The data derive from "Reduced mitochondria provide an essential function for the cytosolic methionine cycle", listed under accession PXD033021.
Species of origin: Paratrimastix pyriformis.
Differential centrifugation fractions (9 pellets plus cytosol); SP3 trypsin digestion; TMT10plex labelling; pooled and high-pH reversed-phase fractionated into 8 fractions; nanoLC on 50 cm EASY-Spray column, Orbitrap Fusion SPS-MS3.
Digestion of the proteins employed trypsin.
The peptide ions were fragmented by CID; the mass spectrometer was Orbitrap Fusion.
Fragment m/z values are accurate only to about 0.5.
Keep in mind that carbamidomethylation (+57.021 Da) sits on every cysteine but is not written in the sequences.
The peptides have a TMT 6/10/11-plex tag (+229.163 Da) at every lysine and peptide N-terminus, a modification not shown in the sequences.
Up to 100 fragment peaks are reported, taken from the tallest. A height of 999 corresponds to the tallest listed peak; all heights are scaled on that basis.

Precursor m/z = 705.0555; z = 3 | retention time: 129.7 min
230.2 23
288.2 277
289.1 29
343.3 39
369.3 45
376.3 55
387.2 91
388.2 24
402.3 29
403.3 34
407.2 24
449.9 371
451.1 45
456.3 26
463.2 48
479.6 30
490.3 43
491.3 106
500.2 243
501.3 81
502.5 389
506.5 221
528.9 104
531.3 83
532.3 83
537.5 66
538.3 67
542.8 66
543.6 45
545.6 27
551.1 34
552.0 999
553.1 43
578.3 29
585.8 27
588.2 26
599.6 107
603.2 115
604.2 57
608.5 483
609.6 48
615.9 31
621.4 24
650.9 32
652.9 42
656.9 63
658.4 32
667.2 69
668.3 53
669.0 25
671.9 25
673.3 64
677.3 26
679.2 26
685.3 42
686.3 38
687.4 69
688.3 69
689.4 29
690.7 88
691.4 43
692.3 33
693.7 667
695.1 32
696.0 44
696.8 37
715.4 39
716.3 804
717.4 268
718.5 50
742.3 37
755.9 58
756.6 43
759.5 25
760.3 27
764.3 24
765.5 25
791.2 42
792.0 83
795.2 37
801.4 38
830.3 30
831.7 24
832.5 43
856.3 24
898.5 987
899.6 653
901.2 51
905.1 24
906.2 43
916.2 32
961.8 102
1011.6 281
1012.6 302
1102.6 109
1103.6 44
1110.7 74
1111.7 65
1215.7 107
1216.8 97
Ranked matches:
#1 TAEGQPW(kyn)VLPVVAEVER (0.90)
PTMs: oxidation to kynurenine on W7
Elemental formula: C92[13C]4H154N23[15N]O29
Monoisotopic mass: 2112.1418 Da
Cleavages seen: 11 of 16
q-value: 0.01
Taxon: Paratrimastix pyriformis
Observed mass: 2112.145 Da
Order taken from the database: T1-A2, P6-W7, V15-R17
Marked peaks:
403.3  y3
532.3  y4
603.2  y5
801.4  y7
898.5  y8
449.9  y8^2
1011.6  y9
506.5  y9^2
1110.7  y10
792.0  y14^2
402.3  b2
531.3  b3
588.2  b4
716.3  b5
502.5  b7^2
1102.6  b8
552.0  b8^2
1215.7  b9
608.5  b9^2
599.6  b9-H2O^2
690.7  y12-H2O^2 or y12-NH3^2
604.2  y5 M+1
717.4  b5 M+1
899.6  y8 M+1
1103.6  b8 M+1
1111.7  y10 M+1
1216.8  b9 M+1